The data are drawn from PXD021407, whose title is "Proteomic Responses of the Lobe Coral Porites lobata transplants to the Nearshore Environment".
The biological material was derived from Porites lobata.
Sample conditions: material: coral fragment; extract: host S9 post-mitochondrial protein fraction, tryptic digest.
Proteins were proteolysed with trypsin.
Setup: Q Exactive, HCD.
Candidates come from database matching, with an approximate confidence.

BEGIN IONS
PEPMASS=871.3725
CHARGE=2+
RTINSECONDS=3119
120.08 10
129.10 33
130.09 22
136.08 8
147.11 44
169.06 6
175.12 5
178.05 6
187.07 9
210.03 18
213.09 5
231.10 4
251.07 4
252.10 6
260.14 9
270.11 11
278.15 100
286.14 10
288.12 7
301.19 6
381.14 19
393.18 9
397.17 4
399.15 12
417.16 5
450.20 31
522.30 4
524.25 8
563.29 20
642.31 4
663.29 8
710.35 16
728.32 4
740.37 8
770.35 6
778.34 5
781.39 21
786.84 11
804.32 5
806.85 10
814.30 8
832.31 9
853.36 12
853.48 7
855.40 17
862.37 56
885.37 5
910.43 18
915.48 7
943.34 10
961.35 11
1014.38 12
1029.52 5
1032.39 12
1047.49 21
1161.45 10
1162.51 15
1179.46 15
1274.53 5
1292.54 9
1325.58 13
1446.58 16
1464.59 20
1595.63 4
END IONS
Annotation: Imm-F 120.08, y1-18 129.10, y1-17 130.09, Imm-Y 136.08, y1 147.11, b2-18 169.06, b2 187.07, internal TE-18 213.09, internal TE 231.10, y2-18 260.14, b3-18 270.11, y2 278.15, internal LGD 286.14, b3 288.12, y3 393.18, b4-18 399.15, b4 417.16, y4 450.20, y9(2+) 524.25, y5 563.29, y11(2+) 663.29, y6 710.35, y13(2+) 778.34, y7 781.39, a7 804.32, y14(2+) 806.85, b7-18 814.30, b7 832.31, prec-18(2+) 862.37, y8 910.43, b8-18 943.34, b8 961.35, b9-18 1014.38, b9 1032.39, y9 1047.49, b10-18 1161.45, y10 1162.51, b10 1179.46, b11-18 1274.53, b11 1292.54, y11 1325.58, b13-18 1446.58, b13 1464.59, b14 1595.63
Assignment: EGTEYDHEAFLGDMK (almost certain, 99%)
Formula: C75H108N18O28S
Theoretical neutral mass: 1740.7301 Da
Precursor mass error: +0.2 ppm
Intensity explained: 81%
Bonds covered: 14 of 14
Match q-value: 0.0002
From protein: EF-hand domain-containing protein (PLOB_00001009, A0ABN8N442)